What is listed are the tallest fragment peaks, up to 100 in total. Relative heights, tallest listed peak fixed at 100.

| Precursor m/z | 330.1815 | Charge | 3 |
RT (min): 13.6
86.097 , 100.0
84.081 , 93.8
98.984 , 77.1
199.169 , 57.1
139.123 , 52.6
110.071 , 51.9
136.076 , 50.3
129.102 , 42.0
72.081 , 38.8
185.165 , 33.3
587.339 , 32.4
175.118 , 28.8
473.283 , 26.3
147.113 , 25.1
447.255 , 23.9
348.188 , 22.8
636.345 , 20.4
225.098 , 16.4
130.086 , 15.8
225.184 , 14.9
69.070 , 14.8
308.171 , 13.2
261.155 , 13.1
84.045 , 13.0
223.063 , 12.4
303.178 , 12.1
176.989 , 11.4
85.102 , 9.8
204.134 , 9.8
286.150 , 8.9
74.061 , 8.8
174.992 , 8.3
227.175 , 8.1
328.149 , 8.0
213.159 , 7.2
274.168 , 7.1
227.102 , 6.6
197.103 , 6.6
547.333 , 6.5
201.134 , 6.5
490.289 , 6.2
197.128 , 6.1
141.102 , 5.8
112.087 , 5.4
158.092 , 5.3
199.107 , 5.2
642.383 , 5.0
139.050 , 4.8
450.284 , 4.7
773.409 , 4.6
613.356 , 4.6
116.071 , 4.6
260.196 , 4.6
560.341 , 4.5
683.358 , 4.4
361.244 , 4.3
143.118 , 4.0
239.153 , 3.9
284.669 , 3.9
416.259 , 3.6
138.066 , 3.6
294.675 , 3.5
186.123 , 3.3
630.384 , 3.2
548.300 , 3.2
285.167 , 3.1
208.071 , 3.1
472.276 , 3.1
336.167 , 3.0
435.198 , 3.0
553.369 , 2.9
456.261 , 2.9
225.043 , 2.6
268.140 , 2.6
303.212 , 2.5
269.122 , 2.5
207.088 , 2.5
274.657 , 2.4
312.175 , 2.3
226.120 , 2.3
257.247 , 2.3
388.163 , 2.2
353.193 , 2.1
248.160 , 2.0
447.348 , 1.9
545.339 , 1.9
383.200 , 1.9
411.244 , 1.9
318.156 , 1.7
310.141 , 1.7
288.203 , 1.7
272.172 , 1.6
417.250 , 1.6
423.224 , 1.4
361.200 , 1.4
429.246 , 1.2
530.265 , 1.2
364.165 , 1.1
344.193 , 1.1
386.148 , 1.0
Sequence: KSHYGIQR
Reliability: near certain, 99%
Mods: none | Elemental formula: C43H69N15O12 | Share of listed intensity explained: 37% | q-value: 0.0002 | Neutral mass: 987.523 Da
Annotated peaks:
immonium Q-NH3	84.05
immonium K-NH3	84.08
immonium L/I	86.10
immonium H	110.07
immonium R-NH3	112.09
immonium Y	136.08
y1-NH3	158.09
y1	175.12
b2-NH3	199.11
y2-H2O	285.17
y2-NH3	286.15
y2	303.18
b3-NH3	336.17
b3	353.19
int. SHY	388.16
y3	416.26
y4-NH3	456.26
y4	473.28
y5	636.35
y6	773.41

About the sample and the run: The sample was taken from Schistosoma mansoni. Sample details: material: male head; time: adult, 45 days after mouse infection; sex: male. Peptides were produced with trypsin as the protease.